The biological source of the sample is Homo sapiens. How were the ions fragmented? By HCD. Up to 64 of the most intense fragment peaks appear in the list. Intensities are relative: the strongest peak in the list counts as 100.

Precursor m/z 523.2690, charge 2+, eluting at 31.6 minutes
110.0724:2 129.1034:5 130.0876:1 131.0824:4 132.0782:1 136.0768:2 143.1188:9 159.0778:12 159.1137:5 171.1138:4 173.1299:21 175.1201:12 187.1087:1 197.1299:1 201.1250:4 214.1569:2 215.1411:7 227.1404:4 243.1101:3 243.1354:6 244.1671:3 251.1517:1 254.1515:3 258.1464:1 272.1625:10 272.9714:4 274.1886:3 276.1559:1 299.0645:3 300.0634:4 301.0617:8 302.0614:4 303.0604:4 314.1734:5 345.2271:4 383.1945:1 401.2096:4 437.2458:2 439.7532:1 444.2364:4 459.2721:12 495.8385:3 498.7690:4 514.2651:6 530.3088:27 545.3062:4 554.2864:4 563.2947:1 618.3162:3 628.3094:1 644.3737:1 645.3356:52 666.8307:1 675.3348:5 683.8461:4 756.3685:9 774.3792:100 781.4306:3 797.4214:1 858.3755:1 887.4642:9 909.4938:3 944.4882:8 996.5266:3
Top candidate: TGIEDANAVR
Reliability: high
Other contenders: n/a
Modified residues: none
Formula: C42H72N14O17
Monoisotopic mass: 1044.5200 Da
Share of listed intensity explained: 70%
Backbone bonds with an ion: 9 of 9
Protein match: Sialic acid-binding Ig-like lectin 9 (SIGLEC9, Q9Y336)
Residues: 387-396
Taxon: Homo sapiens
Measured neutral mass: 1044.523 Da
Peak annotations: 774.3792 y7, 645.3356 y6, 530.3088 y5, 175.1201 y1, 459.2721 y4, 159.0778 b2, 272.1625 b3, 887.4642 y8, 756.3685 y7-H2O, 143.1188 int GI-CO, 944.4882 y9, 215.1411 int IE-CO, 514.2651 prec-H2O^2+, 243.1354 int IE, 345.2271 y3, 444.2364 y8^2+, 131.0824 a2, 401.2096 b4, 171.1138 int GI, 274.1886 y2, 254.1515 b3-H2O, 244.1671 a3, 383.1945 b4-H2O, 628.3094 y6-NH3